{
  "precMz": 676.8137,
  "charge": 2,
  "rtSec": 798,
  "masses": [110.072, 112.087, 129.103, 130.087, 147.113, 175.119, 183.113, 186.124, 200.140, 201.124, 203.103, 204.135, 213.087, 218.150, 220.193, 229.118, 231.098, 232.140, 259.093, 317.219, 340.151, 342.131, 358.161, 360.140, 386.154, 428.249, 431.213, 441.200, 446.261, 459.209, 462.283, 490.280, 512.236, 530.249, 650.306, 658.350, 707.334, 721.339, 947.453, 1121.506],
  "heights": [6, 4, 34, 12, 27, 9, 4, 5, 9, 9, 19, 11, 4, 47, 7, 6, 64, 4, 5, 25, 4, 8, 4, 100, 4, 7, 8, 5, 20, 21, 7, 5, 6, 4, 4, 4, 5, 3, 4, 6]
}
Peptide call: RYGIC[+57.0215]GPNGC[+71.0371]GK
Estimated confidence: 35%
Peaks accounted for:
  112.087 Imm-R-NH3
  129.103 y1-H2O
  130.087 y1-NH3
  147.113 y1
  186.124 y2-H2O
  204.135 y2
  462.283 a4
  490.280 b4
  650.306 b5
  707.334 b6

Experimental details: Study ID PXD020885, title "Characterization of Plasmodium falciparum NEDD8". Organism(s): Saccharomyces cerevisiae. Sample details: strain: BY4741; material: anti-HA immunoprecipitate of cell lysate; genotype: rub1 deletion expressing HA-tagged P. falciparum NEDD8; treatment: anti-HA immunoprecipitation; medium: YPD; extract: in-gel tryptic digest. Proteolysis: trypsin. Acquisition: HCD on Q Exactive HF.